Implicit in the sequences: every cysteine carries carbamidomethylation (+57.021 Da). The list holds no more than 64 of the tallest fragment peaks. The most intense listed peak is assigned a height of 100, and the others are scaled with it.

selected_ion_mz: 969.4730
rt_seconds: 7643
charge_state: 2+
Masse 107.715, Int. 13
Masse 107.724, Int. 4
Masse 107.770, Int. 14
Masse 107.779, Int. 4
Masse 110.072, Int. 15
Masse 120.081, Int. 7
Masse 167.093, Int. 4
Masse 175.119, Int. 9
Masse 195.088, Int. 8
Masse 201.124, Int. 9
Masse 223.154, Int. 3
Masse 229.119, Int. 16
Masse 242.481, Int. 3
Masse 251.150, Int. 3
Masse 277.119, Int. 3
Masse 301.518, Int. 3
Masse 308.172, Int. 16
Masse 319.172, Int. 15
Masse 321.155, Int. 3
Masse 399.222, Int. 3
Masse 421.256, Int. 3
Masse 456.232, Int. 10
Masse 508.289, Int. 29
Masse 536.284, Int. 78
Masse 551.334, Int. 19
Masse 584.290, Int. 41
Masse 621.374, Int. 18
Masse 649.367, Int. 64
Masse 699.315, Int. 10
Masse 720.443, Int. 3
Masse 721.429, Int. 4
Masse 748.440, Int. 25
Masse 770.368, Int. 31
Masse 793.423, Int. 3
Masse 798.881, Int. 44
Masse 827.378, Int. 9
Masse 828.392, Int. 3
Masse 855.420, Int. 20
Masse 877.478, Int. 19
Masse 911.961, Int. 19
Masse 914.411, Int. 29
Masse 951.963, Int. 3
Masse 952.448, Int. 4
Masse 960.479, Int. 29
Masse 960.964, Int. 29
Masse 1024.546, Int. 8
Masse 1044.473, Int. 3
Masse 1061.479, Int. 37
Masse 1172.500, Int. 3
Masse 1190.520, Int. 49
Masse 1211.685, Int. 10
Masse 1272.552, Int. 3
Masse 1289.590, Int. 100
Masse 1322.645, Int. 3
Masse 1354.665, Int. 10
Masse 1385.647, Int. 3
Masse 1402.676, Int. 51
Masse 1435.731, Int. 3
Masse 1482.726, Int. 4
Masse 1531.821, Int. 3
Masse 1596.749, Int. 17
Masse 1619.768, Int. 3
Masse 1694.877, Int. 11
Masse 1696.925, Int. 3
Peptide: DLIGHIVEFSQDQHGSR, probability 0.99
Modifications: none
Elemental formula: C83H128N26O28
Theoretical neutral mass: 1936.9391 Da
Precursor mass error: -4.0 ppm
Matched intensity: 89%
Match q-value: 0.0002
Precursor neutral mass: 1936.931 Da
Labelled peaks:
110.07  imm. H
120.08  imm. F
167.09  int GH-CO
175.12  y1+
195.09  int GH
201.12  a2+
223.15  int HI-CO
229.12  b2+
251.15  int HI
277.12  int EF
308.17  int IGH
319.17  y3+
399.22  b4+
421.26  int LIGH
456.23  y4+
508.29  a5+
536.28  b5+
584.29  y5+
621.37  a6+
649.37  b6+
699.32  y6+
720.44  a7+
748.44  b7+
770.37  y13++
798.88  y14++
827.38  y7+
855.42  y15++
877.48  b8+
911.96  y16++
914.41  y8+
960.48  precursor-H2O++
960.96  precursor-NH3++
1024.55  b9+
1061.48  y9+
1172.50  y10-H2O+
1190.52  y10+
1272.55  y11-NH3+
1289.59  y11+
1354.67  b12+
1385.65  y12-NH3+
1402.68  y12+
1482.73  b13+
1596.75  y14+
1619.77  b14+

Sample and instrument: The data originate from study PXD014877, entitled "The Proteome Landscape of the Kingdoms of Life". Experimental condition: organism: Gallus gallus; fraction: high-pH fraction 7. Enzymatic digestion was performed using trypsin. Instrument: Q Exactive, HCD.